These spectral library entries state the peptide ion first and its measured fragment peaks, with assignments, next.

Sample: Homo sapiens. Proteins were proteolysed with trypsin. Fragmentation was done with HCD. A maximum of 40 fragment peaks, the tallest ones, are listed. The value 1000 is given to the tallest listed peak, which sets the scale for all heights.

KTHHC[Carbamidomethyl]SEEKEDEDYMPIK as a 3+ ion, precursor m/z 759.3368
1. 183.149 <241> PI-CO internal
2. 211.144 <147> PI internal
3. 260.197 <174> y2
4. 357.249 <1000> y3
5. 367.208 <133> b3
6. 446.224 <145>
7. 488.291 <152> y4
8. 504.267 <181> b4
9. 564.765 <167>
10. 569.258 <172> b9^2+
11. 577.750 <150>
12. 586.264 <268>
13. 624.772 <161> b10-H2O^2+
14. 633.779 <196> b10^2+
15. 634.290 <188> y10^2+
16. 651.352 <279> y5
17. 682.951 <167> y16^3+
18. 683.287 <256> y16^3+ iso1
19. 689.813 <236> y11-H2O^2+
20. 691.292 <187> b11^2+
21. 716.638 <135> y17^3+
22. 742.405 <148>
23. 753.333 <256> prec-H2O^3+
24. 804.827 <133>
25. 813.329 <191> b13^2+
26. 813.830 <213> b13^2+ iso1
27. 880.369 <201> b7
28. 881.362 <154>
29. 886.858 <162>
30. 894.859 <307> b14^2+
31. 895.374 <283>
32. 951.868 <184> b15-NH3^2+
33. 955.403 <267> y15^2+
34. 960.381 <500> b15^2+
35. 1009.416 <313> b8
36. 1010.440 <427> y8
37. 1023.927 <126> y16^2+
38. 1065.950 <142> y17-NH3^2+
39. 1074.449 <135> y17^2+
40. 1139.492 <390> y9
Reliability: 99%

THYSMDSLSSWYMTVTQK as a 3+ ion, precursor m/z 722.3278
1. 159.091 <1000> immonium W
2. 173.128 <172> SL-CO internal
3. 187.087 <92>
4. 195.087 <87>
5. 201.123 <193> SL internal
6. 219.113 <74>
7. 230.113 <109> TQ internal
8. 239.114 <322> b2
9. 246.123 <100> SW-CO internal
10. 257.160 <99> y2-H2O
11. 258.144 <143> y2-NH3
12. 267.115 <75>
13. 274.118 <157> SW internal
14. 275.171 <122> y2
15. 376.218 <536> y3
16. 378.146 <91> YMT-H2O internal
17. 396.157 <85> YMT internal
18. 402.177 <255> b3
19. 475.286 <202> y4
20. 489.207 <123> b4
21. 576.335 <497> y5
22. 602.237 <86> b5-H2O
23. 707.376 <769> y6
24. 735.272 <204> b6
25. 804.296 <344> b7-H2O
26. 822.307 <435> b7
27. 853.413 <88> y7-NH3
28. 870.437 <817> y7
29. 917.377 <179> b8-H2O
30. 935.387 <215> b8
31. 1004.419 <161> b9-H2O
32. 1022.428 <148> b9
33. 1056.521 <221> y8
34. 1073.434 <250>
35. 1091.447 <283> b10-H2O
36. 1109.468 <139> b10
37. 1143.546 <154> y9
38. 1194.569 <72>
39. 1230.574 <134> y10
40. 1295.541 <100> b11
Reliability: 99%